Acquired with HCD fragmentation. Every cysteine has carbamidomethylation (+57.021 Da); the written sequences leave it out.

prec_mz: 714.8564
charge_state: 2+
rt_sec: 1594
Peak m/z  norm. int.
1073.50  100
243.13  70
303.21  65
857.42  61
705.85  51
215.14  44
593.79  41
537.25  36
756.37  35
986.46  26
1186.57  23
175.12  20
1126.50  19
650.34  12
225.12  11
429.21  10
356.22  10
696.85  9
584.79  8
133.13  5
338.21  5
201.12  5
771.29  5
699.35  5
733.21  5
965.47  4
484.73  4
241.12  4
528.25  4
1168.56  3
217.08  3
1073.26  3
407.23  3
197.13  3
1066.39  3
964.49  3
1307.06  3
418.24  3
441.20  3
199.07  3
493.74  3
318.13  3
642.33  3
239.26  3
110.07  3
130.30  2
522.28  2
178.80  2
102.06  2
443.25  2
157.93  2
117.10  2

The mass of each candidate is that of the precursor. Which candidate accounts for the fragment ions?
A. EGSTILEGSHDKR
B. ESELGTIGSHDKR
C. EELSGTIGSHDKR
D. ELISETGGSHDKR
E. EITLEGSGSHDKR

Choice D (ELISETGGSHDKR). b and y ions with a match: 7 for A, 8 for B, 7 for C, 19 for D and 10 for E.

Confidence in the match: almost certain
Peak identities: y1 (175.12), y2 (303.21), y3 (418.24), y5 (642.33), y6 (699.35), y7 (756.37), y8 (857.42), y8 2+ (429.21), y9 (986.46), y9 2+ (493.74), y10 (1073.50), y10 2+ (537.25), y11 (1186.57), y11 2+ (593.79), y12 2+ (650.34), b2 (243.13), b3 (356.22), b4 (443.25), b11 (1126.50), y9-H2O 2+ (484.73), y10-H2O 2+ (528.25), y11-H2O (1168.56), y11-H2O 2+ (584.79), b2-H2O (225.12), b3-H2O (338.21), a1 (102.06), a2 (215.14), prec-H2O 2+ (705.85), int SE-H2O (199.07), int IS (201.12), int SE (217.08), int SET (318.13), immonium H (110.07)